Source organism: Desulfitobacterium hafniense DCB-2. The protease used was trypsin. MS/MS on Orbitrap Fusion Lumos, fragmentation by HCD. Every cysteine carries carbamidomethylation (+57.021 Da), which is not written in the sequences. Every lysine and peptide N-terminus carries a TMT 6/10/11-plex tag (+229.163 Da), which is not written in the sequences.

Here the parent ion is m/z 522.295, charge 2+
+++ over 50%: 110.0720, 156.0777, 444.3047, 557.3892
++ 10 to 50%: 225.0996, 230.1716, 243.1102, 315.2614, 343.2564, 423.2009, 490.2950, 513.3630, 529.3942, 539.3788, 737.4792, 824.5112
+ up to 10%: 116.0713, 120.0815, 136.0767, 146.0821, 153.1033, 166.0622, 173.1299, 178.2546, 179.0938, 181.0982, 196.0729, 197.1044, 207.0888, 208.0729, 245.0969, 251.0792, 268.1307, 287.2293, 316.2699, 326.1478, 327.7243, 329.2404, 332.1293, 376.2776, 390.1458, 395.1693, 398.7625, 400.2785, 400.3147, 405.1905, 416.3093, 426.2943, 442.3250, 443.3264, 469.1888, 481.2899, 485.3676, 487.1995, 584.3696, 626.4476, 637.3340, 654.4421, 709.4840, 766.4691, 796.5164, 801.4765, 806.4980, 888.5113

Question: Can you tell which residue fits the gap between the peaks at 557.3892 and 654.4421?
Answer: The two peaks differ by 97.0529; this matches proline (P), residue mass 97.0528.

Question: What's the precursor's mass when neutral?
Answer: A neutral mass of 1042.575 Da follows from (m/z − 1.00728) × 2.

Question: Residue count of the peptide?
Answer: The peptide is 7 residues long.

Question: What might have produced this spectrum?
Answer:
#1 ITIPM(+15.99)SH, probability 99%

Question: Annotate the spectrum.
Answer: 110.0720: immonium H | 156.0777: y1 | 225.0996: y2-H2O | 230.1716: whole tag | 243.1102: y2 | 245.0969: PM(+15.99) internal | 315.2614: a1 | 326.1478: y3-CH4SO | 332.1293: PM(+15.99)S internal | 343.2564: b1 | 390.1458: y3 | 416.3093: a2 | 423.2009: y4-CH4SO | 426.2943: b2-H2O | 444.3047: b2 | 469.1888: y4-H2O | 487.1995: y4 | 490.2950: parent-CH4SO++ | 529.3942: a3 | 539.3788: b3-H2O | 557.3892: b3 | 626.4476: a4 | 637.3340: y6-CH4SO | 654.4421: b4 | 737.4792: b5-CH4SO | 801.4765: b5 | 824.5112: b6-CH4SO | 888.5113: b6

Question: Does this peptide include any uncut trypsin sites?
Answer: Count: 0.

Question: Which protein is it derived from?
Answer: tRNA/rRNA methyltransferase (SpoU) (Dhaf_0218, B8FZK3), residues 239 to 245.

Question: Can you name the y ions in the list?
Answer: y1, y2, y3 and y4.